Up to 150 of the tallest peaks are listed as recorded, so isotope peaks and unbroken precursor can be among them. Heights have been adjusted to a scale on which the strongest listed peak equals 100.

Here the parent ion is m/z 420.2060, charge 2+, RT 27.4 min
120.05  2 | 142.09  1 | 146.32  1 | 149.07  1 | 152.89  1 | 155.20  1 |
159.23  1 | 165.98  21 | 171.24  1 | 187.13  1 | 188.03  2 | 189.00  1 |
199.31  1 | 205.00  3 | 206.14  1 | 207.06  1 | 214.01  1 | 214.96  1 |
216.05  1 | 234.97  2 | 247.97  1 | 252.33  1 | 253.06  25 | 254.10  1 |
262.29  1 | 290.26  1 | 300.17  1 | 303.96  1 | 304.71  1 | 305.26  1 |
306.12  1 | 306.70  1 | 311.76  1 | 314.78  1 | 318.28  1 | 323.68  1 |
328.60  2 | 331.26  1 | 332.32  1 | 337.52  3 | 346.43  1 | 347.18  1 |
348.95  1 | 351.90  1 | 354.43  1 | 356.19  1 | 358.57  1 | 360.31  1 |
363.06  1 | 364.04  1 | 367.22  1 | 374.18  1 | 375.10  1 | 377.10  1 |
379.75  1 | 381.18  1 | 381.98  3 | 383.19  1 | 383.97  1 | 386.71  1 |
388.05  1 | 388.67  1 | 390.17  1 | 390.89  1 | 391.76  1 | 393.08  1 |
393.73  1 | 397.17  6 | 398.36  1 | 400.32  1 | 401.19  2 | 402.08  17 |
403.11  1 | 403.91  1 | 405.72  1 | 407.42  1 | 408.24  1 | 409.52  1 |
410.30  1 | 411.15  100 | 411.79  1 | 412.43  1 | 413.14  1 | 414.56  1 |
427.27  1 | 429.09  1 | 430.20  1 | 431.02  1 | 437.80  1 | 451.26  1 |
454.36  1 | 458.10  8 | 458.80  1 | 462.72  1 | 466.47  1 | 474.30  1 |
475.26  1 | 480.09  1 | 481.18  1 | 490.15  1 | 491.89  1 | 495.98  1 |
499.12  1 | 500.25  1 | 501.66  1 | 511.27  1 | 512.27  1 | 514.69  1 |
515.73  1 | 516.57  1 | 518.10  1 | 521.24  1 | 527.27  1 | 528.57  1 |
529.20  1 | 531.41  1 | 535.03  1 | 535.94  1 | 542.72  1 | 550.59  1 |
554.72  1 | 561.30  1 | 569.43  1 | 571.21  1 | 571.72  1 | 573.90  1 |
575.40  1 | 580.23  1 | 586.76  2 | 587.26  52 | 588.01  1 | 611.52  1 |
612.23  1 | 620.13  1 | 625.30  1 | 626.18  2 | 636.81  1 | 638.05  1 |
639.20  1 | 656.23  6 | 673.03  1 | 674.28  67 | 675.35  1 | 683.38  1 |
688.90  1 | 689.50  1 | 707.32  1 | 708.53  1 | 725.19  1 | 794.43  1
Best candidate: RGPFESF
Match probability: 0.98
Other contenders: none
Modified residues: none
Chemical formula: C39H54N10O11
Matched intensity: 79%
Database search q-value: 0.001
Source protein: Putative tRNA-specific adenosine deaminase (VNG_1168C, Q9HQH0)
Protein positions: 153-159
Peaks accounted for:
m/z 165.98: y1
m/z 253.06: y2
m/z 381.98: y3
m/z 458.10: b4
m/z 587.26: b5
m/z 674.28: b6
m/z 337.52: b6^2
m/z 234.97: y2-18
m/z 656.23: b6-18
m/z 411.15: parent-18^2
m/z 120.05: immonium F
m/z 675.35: b6 isotope

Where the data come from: The study covers Halobacterium salinarum and Homo sapiens. Experimental condition: strain: NRC-1; material: gas vesicle-depleted cell lysate; medium: complex Halobacterium medium with trace metals (CM+). The sample was digested using trypsin. Recorded with CID fragmentation (instrument: LTQ Orbitrap). The fragment scans are low resolution (about ±0.5 m/z).